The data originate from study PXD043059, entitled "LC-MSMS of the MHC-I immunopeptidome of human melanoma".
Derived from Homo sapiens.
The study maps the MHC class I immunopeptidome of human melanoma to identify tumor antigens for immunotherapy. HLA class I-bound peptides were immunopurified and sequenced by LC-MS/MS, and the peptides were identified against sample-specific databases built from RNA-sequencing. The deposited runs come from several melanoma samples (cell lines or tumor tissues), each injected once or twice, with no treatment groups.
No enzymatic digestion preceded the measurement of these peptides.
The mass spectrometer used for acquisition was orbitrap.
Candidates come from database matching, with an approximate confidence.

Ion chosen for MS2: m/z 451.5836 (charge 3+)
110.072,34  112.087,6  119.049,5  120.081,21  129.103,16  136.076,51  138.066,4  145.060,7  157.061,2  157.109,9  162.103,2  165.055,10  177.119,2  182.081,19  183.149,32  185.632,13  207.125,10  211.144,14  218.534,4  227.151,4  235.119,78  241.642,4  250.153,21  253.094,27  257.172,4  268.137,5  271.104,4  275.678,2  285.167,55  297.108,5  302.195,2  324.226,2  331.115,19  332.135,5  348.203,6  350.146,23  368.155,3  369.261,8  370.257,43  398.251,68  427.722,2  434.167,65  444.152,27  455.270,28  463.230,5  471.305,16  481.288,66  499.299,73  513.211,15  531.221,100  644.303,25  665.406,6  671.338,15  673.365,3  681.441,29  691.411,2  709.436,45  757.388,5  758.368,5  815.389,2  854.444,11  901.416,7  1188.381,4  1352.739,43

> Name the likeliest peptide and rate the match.
RQITPILPHDY
How sure: near certain, 99%

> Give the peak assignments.
110.072 (immonium H) | 112.087 (immonium R-NH3) | 136.076 (immonium Y) | 182.081 (y1) | 183.149 (internal-PI-CO) | 207.125 (internal-PH-CO) | 211.144 (internal-PI) | 235.119 (internal-PH) | 241.642 (b4-NH3 2+) | 250.153 (b4 2+) | 253.094 (internal-HD) | 257.172 (a2) | 268.137 (b2-NH3) | 285.167 (b2) | 297.108 (y2) | 324.226 (internal-PIL) | 348.203 (internal-LPH) | 350.146 (internal-PHD) | 370.257 (a3) | 398.251 (b3) | 427.722 (y7 2+) | 434.167 (y3) | 463.230 (internal-LPHD) | 471.305 (a4) | 481.288 (b4-H2O) | 499.299 (b4) | 513.211 (y4-H2O) | 531.221 (y4) | 644.303 (y5) | 673.365 (internal-PILPHD) | 681.441 (a6) | 709.436 (b6) | 757.388 (y6) | 854.444 (y7) | 1352.739 (prec)

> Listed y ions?
y1, y2, y3, y4, y5, y6 and y7.

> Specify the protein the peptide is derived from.
Non-lysosomal glucosylceramidase (GBA2, Q9HCG7), residues 251 to 261.

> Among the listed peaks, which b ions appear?
b2, b3, b4 and b6.

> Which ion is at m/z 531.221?
m/z 531.221 is identified as y4, representing the last 4 residues (PHDY), charge 1+.